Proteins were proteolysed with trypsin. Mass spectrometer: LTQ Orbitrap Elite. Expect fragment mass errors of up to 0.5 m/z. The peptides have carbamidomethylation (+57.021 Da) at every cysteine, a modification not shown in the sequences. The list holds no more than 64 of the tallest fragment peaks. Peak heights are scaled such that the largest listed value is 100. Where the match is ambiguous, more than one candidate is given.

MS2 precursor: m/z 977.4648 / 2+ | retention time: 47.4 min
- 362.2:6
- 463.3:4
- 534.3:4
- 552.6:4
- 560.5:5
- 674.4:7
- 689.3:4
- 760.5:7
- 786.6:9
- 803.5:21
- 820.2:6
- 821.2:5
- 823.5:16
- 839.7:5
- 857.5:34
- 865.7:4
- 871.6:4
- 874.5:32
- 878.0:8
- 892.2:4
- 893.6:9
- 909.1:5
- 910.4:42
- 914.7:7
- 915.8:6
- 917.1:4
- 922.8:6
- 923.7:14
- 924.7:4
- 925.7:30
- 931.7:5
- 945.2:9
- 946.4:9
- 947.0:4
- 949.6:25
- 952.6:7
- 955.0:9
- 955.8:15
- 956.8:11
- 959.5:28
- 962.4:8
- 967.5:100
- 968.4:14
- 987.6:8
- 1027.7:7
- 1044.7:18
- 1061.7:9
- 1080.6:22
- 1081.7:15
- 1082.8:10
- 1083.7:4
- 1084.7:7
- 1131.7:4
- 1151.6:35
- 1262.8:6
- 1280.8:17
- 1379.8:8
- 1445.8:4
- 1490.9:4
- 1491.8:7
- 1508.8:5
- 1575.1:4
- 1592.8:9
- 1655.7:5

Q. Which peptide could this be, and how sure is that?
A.
  NIAFEVEAIGSCEATSQK: near certain

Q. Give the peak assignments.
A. 362.2: y3; 463.3: y4; 534.3: y5; 674.4: b6; 786.6: b7-NH3; 803.5: b7; 823.5: y7; 857.5: b8-NH3; 874.5: b8; 910.4: y8; 949.6: y9-H2O; 967.5: y9; 968.4: y9 iso1; 987.6: b9; 1027.7: b10-NH3; 1044.7: b10; 1080.6: y10; 1081.7: y10 iso1; 1131.7: b11; 1151.6: y11; 1262.8: y12-H2O; 1280.8: y12; 1379.8: y13; 1508.8: y14; 1592.8: b15; 1655.7: y15

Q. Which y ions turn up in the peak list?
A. y3, y4, y5, y7, y8, y9, y10, y11, y12, y13, y14 and y15.